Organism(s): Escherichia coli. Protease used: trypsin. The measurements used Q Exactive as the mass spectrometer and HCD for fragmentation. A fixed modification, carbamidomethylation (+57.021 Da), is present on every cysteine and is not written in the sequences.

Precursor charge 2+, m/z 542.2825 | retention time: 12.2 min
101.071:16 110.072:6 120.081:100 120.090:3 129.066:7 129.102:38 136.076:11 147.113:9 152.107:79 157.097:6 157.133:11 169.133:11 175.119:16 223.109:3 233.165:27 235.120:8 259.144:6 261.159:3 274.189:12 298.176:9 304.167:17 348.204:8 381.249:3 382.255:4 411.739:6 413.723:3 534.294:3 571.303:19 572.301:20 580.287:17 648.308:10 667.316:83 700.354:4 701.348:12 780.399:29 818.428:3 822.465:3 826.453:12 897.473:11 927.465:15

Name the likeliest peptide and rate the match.
GVFISYQNR, 0.99

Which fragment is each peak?
101.071 -> immonium Q | 120.081 -> immonium F | 129.102 -> a2 | 136.076 -> immonium Y | 157.097 -> b2 | 175.119 -> y1 | 233.165 -> int FI-CO | 261.159 -> int FI | 304.167 -> b3 | 580.287 -> y4 | 667.316 -> y5 | 780.399 -> y6 | 927.465 -> y7